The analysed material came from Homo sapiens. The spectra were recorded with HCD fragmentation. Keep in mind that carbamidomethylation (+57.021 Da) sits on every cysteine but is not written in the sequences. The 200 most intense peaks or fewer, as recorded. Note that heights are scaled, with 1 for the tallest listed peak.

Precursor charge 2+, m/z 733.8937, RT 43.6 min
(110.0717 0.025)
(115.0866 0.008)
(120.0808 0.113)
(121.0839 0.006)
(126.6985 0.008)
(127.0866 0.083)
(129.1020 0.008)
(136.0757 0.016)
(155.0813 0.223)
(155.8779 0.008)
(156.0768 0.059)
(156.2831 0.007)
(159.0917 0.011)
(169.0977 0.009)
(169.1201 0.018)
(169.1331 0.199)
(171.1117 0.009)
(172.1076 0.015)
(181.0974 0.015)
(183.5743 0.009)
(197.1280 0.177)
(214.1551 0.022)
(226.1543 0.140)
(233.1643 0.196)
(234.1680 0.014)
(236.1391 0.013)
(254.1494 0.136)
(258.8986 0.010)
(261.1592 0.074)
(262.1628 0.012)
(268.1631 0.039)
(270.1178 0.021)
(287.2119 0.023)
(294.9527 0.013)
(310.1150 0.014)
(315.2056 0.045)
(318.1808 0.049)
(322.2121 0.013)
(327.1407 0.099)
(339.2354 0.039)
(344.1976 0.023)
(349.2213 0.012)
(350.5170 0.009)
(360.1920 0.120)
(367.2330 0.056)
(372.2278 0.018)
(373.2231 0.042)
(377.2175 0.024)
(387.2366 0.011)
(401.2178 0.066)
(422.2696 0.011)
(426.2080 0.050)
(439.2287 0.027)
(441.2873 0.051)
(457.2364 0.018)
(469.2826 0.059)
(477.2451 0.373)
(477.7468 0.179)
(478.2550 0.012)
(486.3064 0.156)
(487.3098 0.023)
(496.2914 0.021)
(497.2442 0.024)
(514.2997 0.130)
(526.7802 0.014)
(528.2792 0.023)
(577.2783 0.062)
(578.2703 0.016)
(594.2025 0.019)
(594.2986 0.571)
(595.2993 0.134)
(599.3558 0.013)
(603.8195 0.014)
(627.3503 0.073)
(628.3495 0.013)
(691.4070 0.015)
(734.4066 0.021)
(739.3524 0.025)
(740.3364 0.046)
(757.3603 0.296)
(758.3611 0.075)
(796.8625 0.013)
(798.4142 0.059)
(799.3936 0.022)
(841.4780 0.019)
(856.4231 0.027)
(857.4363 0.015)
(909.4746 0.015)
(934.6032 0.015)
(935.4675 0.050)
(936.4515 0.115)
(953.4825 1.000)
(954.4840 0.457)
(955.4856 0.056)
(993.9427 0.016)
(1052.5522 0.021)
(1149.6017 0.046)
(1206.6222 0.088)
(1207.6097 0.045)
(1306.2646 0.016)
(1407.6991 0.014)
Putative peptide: FLGPVPVYPAVGNH 0.99
Formula: C71H103N17O17
Precursor mass error: +0.7 ppm
From protein: Sphingomyelin phosphodiesterase (SMPD1, P17405)
Position in protein: 308-321
Organism: Homo sapiens
Observed mass: 1465.773 Da
Ions assigned: imm H 110.0717, imm F 120.0808, imm F iso1 121.0839, internal GP-28 127.0866, imm Y 136.0757, internal GP 155.0813, y1 156.0768, internal PA 169.0977, internal PV-28 169.1331, internal LG 171.1117, internal PV 197.1280, a2 233.1643, a2 iso1 234.1680, internal GPV 254.1494, b2 261.1592, b2 iso1 262.1628, internal LGP 268.1631, y2 270.1178, y3-17 310.1150, b3 318.1808, y3 327.1407, internal PVY 360.1920, internal LGPV 367.2330, y4 426.2080, internal PAVGN 439.2287, y9^2 477.2451, y9^2 iso1 477.7468, a5 486.3064, a5 iso1 487.3098, b5-18 496.2914, y5 497.2442, b5 514.2997, y10^2 526.7802, internal PVYPA 528.2792, y6-17 577.2783, y6 594.2986, y6 iso1 595.2993, y12^2 603.8195, internal PVYPAV 627.3503, internal PVYPAV iso1 628.3495, y7-17 740.3364, y7 757.3603, y7 iso1 758.3611, y8 856.4231, y9-17 936.4515, y9 953.4825, y9 iso1 954.4840, y9 iso2 955.4856, y10 1052.5522, y11 1149.6017, y12 1206.6222